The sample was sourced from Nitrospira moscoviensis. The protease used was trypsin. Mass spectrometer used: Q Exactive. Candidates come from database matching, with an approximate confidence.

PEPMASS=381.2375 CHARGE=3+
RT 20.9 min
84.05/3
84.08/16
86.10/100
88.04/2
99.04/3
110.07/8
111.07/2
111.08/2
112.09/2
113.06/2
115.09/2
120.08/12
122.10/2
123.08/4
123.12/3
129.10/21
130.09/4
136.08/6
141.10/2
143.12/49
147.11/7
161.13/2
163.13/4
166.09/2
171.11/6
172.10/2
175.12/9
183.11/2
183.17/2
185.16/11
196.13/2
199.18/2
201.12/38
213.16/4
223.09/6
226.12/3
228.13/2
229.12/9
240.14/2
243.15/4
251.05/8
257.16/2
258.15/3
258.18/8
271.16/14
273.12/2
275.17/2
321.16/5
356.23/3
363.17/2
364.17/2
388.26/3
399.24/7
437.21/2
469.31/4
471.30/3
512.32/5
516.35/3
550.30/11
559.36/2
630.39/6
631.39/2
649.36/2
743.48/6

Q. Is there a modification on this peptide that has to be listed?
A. No, nothing to report.

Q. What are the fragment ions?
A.
84.05,imm. Q-NH3
84.08,imm. K-NH3
86.10,imm. L/I
88.04,imm. D
129.10,y(1)-H2O
130.09,y(1)-NH3
143.12,a(2)
147.11,y(1)
171.11,b(2)
201.12,internal-LD-CO
228.13,internal-LN
229.12,internal-LD
243.15,internal-NK
257.16,y(2)-H2O
258.15,a(3)
275.17,y(2)
356.23,internal-LNK
388.26,y(3)
469.31,internal-ILNK
516.35,y(4)
630.39,y(5)
743.48,y(6)

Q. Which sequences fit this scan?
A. GLDILNKIQK [99%]

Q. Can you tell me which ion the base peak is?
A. The signal at m/z 86.10 corresponds to imm. L/I, namely the immonium ion of leucine or isoleucine.

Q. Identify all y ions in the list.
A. y1, y2, y3, y4, y5 and y6.